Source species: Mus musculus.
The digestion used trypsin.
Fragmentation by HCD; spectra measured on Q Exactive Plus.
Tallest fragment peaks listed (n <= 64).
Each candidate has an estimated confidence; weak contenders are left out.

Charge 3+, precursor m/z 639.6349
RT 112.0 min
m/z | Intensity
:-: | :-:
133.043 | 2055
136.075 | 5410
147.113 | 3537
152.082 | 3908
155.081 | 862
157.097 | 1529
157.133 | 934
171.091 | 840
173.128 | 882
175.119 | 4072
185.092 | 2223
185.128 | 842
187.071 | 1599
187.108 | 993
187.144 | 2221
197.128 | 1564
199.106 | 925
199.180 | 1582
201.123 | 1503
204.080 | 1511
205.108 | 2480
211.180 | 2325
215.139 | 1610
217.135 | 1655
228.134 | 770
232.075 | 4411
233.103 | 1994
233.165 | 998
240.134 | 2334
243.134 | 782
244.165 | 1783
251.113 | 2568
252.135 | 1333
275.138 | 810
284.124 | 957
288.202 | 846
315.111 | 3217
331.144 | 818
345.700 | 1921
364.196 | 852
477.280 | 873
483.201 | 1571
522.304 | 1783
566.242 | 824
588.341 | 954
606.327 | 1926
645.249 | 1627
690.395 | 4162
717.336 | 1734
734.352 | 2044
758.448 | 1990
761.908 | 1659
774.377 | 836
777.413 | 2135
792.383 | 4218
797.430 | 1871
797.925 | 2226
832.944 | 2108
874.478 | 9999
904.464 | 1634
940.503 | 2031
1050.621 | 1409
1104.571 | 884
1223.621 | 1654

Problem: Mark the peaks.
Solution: y1 = 175.119; y2 = 288.202; y4 = 522.304; y6 = 690.395; y6 2+ = 345.700; y8 = 874.478; y10 = 1104.571; b2 = 232.075; b3 = 331.144; b6 = 645.249; a2 = 204.080; int. PGC[Carbamidomethyl] = 315.111; int. PGC[Carbamidomethyl]PA = 483.201; Imm-C(cam) = 133.043

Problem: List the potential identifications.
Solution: {"AC[Carbamidomethyl]VPGC[Carbamidomethyl]PATEPSPASFLR": "99%"}

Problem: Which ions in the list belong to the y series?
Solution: y1, y2, y4, y6, y8 and y10.

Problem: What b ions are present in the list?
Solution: b2, b3 and b6.

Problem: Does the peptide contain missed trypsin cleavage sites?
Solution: None were missed.

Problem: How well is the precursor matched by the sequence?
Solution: Calculation gives m/z 639.6380, hence an error of -4.8 ppm.